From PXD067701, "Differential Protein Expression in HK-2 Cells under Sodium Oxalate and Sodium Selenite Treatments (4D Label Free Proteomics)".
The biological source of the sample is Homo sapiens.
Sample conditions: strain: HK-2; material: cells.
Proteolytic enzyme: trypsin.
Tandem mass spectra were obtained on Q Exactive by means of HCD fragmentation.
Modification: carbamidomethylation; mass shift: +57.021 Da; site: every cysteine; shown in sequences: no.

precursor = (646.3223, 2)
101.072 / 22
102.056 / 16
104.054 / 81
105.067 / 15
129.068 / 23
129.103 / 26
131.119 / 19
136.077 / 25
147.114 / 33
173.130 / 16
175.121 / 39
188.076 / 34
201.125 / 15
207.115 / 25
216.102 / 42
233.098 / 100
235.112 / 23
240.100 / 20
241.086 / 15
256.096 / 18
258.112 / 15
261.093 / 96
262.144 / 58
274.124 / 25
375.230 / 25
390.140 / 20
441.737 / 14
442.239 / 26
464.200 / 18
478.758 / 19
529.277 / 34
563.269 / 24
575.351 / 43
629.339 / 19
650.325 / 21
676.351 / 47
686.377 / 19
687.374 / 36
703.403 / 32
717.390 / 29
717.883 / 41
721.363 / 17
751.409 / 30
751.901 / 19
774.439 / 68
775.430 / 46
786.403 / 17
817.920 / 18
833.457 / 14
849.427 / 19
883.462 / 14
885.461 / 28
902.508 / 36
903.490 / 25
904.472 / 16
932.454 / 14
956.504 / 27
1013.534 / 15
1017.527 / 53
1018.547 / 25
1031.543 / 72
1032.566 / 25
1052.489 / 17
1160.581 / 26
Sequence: MEEQAQSLIDK
Probability correct: 99%
Could also be: none close
Mods: none
Formula: C53H90N14O21S
Calculated mass: 1290.6126 Da
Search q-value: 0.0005
Protein match: U1 small nuclear ribonucleoprotein C (SNRPC, P09234)
Peptide ends: one end was not made by the enzyme
Labelled peaks: 147.114 y1 +K, 262.144 y2 +D, 375.230 y3 +I, 575.351 y5 +SL, 703.403 y6 +Q, 774.439 y7 +A, 902.508 y8 +Q, 1031.543 y9 +E, 1160.581 y10 +E, 261.093 b2 +ME, 390.140 b3 +E, 129.103 y1-H2O, 686.377 y6-NH3, 885.461 y8-NH3, 1013.534 y9-H2O, 233.098 a2, 101.072 imm. Q, 102.056 imm. E, 104.054 imm. M